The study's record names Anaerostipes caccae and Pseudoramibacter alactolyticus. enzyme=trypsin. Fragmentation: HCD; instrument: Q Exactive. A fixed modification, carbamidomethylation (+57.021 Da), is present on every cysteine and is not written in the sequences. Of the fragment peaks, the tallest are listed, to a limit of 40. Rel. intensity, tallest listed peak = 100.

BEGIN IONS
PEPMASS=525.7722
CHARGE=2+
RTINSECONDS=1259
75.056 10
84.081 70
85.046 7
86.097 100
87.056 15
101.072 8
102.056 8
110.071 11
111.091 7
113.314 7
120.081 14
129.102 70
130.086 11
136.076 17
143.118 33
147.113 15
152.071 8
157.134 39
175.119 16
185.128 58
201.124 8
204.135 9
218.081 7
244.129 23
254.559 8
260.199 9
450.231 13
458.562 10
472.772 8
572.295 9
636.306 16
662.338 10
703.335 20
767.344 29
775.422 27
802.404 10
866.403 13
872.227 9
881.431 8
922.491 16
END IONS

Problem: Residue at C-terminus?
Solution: Lysine, symbol K.

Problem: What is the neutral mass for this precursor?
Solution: It is 1049.530 Da, since (m/z − 1.00728) × 2 gives that value.

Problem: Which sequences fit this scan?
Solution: ALVMGEGVM(ox)K - 99%

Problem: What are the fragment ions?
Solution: 84.081 imm(K-NH3) | 86.097 imm(L/I) | 102.056 imm(E) | 129.102 y1-H2O | 130.086 y1-NH3 | 147.113 y1 | 157.134 a2 | 185.128 b2 | 450.231 y4 | 636.306 y6 | 767.344 y7 | 866.403 y8

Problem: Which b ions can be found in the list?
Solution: b2.

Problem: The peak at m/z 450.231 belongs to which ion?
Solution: The peak at m/z 450.231 comes from y4, that is, the last 4 residues (GVMK), charge 1+.

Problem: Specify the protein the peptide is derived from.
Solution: 2,3-bisphosphoglycerate-independent phosphoglycerate mutase (gpmI, B0MGC9, Anaerostipes caccae), residues 211 to 220.